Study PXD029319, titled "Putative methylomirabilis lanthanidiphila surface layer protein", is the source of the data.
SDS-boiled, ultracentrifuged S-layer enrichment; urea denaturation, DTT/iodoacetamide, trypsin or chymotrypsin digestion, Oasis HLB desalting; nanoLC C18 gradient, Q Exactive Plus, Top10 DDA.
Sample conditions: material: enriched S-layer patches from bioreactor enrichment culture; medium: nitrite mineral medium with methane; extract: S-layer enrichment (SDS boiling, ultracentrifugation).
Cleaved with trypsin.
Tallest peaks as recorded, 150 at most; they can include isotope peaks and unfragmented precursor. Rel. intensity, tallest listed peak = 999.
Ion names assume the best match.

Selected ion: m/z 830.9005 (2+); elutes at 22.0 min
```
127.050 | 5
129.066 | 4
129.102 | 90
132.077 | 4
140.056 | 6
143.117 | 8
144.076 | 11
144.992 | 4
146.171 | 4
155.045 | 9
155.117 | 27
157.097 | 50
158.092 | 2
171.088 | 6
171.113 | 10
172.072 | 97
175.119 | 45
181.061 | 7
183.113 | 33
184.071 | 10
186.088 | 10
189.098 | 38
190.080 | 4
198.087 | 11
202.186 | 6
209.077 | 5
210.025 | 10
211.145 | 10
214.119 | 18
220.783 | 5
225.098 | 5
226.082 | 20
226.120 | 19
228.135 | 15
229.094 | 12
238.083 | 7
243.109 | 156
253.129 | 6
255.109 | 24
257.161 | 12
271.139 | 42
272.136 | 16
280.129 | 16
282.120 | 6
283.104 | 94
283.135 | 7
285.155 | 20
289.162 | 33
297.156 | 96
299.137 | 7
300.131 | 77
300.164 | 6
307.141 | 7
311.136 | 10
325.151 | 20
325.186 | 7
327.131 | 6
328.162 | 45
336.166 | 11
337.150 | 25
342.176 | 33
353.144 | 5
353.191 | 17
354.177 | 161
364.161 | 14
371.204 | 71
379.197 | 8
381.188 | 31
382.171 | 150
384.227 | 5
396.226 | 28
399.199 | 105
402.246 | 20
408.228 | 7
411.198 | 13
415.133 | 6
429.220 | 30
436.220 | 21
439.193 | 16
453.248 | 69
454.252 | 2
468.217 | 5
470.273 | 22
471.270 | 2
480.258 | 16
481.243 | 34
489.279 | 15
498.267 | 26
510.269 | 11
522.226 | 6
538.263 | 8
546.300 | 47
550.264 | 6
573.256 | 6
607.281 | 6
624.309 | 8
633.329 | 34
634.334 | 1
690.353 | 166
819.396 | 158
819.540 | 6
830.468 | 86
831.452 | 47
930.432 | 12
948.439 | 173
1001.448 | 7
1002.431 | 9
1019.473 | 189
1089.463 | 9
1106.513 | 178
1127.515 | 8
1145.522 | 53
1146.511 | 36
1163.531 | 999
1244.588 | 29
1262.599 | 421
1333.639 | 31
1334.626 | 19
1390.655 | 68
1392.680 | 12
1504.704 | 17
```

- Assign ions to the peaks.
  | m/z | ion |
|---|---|
| 175.119 | y1 |
| 289.162 | y2 |
| 402.246 | y3 |
| 489.279 | y4 |
| 546.300 | y5 |
| 633.329 | y6 |
| 690.353 | y7 |
| 819.396 | y8 |
| 948.439 | y9 |
| 1019.473 | y10 |
| 1106.513 | y11 |
| 1163.531 | y12 |
| 1262.599 | y13 |
| 1333.639 | y14 |
| 1390.655 | y15 |
| 1504.704 | y16 |
| 157.097 | b2 |
| 271.139 | b3 |
| 328.162 | b4 |
| 399.199 | b5 |
| 498.267 | b6 |
| 158.092 | y1-NH3 |
| 272.136 | y2-NH3 |
| 471.270 | y4-H2O |
| 930.432 | y9-H2O |
| 1145.522 | y12-H2O |
| 1146.511 | y12-NH3 |
| 1244.588 | y13-H2O |
| 253.129 | b3-H2O |
| 311.136 | b4-NH3 |
| 381.188 | b5-H2O |
| 382.171 | b5-NH3 |
| 480.258 | b6-H2O |
| 481.243 | b6-NH3 |
| 538.263 | b7-NH3 |
| 624.309 | b8-H2O |
| 129.102 | a2 |
| 371.204 | a5 |
| 470.273 | a6 |
| 129.066 | int. GA |
| 143.117 | int. AV-CO |
| 144.076 | int. NG-CO |
| 171.113 | int. AV |
| 172.072 | int. NG |
| 214.119 | int. VN |
| 228.135 | int. IN |
| 243.109 | int. NGA |
| 285.155 | int. GAVG |
| 342.176 | int. VNGA |
| 634.334 | y6 isotope |

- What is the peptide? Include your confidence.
  - GVNGAVGSAEEGSGSINR (almost certain, 99%)

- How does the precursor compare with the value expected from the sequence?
  Expected m/z 830.8979; deviation +3.1 ppm.